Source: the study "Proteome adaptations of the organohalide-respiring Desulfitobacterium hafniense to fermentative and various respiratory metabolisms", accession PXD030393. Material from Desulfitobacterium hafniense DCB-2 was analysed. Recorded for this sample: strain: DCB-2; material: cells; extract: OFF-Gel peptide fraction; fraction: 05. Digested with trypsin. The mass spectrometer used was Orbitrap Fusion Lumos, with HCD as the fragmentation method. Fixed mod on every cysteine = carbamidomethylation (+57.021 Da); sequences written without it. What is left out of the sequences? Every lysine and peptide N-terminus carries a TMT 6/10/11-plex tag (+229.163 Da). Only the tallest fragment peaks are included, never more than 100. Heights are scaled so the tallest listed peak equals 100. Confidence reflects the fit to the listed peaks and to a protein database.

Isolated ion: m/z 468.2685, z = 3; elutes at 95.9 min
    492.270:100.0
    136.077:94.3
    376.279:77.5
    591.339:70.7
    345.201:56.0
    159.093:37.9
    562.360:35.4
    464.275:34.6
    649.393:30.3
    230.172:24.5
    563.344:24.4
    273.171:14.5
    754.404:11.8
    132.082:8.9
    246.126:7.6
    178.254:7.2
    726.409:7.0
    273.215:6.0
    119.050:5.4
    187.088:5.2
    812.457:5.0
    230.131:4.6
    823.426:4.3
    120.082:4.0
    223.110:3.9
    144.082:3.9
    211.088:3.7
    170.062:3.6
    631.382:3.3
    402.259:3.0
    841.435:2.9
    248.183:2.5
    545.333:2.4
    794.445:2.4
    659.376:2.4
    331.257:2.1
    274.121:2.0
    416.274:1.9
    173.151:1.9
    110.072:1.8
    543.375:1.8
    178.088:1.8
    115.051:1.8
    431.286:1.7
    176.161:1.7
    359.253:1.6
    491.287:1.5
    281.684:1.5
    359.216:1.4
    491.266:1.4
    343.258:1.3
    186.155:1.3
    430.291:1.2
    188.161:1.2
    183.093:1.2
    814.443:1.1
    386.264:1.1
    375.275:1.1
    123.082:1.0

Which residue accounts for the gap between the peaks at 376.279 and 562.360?
That is a gap of 186.081, so it matches tryptophan (W) (residue mass 186.079).

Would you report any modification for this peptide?
No modification to report.

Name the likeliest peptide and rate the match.
- DFVYSWK | 99%

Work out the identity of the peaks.
376.279: y1, 562.360: y2, 281.684: y2^2+, 649.393: y3, 812.457: y4, 345.201: b1, 492.270: b2, 591.339: b3, 754.404: b4, 841.435: b5, 359.253: y1-NH3, 545.333: y2-NH3, 273.171: y2-NH3^2+, 631.382: y3-H2O, 794.445: y4-H2O, 823.426: b5-H2O, 464.275: a2, 563.344: a3, 726.409: a4, 246.126: int. SW-CO, 274.121: int. SW, 120.082: imm(F), 136.077: imm(Y), 159.093: imm(W), 230.172: intact tag

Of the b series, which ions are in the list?
b1, b2, b3, b4 and b5.

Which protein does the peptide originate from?
Extracellular solute-binding protein family 5 (Dhaf_3016, B8FZX8), residues 118 to 124.